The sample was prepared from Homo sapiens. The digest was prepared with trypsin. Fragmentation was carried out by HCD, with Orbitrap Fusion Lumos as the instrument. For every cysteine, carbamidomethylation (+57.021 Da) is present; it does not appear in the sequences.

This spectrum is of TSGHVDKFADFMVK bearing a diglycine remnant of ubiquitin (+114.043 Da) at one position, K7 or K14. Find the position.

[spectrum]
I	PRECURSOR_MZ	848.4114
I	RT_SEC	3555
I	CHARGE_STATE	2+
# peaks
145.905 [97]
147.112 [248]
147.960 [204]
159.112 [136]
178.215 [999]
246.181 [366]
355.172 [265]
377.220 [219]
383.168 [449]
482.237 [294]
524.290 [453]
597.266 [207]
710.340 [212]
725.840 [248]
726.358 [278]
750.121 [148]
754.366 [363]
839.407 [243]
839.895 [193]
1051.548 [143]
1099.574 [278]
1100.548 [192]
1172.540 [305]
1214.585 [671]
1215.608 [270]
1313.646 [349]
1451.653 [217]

The location is K7: TSGHVDK[+114.0429]FADFMVK. Checked against y2+ at 246.181, y4+ at 524.290 and b10+ at 1172.540: K7 fits, no fit for K14.

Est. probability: 0.99
Peak assignments: 147.112 y1+, 246.181 y2+, 355.172 a4+, 377.220 y3+, 383.168 b4+, 482.237 b5+, 524.290 y4+, 597.266 b6+, 754.366 y12++, 839.407 b7+, 839.895 precursor-NH3++, 1099.574 y8+, 1172.540 b10+, 1214.585 y9+, 1313.646 y10+